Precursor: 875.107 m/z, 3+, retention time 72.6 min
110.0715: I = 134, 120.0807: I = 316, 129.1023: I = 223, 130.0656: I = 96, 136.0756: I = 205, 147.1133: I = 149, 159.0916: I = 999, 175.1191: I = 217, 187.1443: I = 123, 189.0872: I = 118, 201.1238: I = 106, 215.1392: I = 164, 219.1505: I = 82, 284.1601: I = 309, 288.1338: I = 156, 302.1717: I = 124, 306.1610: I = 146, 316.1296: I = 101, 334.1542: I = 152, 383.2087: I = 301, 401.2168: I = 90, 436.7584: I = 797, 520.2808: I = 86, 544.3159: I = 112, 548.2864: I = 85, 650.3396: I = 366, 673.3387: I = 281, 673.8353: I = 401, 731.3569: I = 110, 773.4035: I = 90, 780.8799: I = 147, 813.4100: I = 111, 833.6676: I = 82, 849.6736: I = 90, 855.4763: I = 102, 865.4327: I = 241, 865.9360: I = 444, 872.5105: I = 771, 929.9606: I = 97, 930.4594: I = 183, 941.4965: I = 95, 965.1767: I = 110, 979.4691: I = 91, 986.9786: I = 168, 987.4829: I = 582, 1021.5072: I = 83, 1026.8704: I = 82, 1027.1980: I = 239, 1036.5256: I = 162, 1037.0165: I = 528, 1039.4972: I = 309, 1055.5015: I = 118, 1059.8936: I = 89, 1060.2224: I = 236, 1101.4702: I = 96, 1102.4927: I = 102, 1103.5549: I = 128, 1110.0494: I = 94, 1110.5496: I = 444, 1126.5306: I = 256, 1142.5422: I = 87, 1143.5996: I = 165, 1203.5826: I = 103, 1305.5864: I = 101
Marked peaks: -
Call: no peptide assigned
Precursor neutral mass: 2622.299 Da

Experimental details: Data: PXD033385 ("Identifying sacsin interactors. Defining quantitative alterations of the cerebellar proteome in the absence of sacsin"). Species listed for the study: Homo sapiens and Mus musculus. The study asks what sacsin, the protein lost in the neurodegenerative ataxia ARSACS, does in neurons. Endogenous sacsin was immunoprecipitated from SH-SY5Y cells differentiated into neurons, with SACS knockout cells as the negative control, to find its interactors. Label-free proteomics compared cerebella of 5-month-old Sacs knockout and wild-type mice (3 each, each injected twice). Sample details: strain: C57BL/6; material: cerebellum; genotype: Sacs knockout; extract: whole tissue lysate (8 M urea); method: Orbitrap Exploris 480. Proteins were subjected to digestion with trypsin. Fragmentation was done with HCD.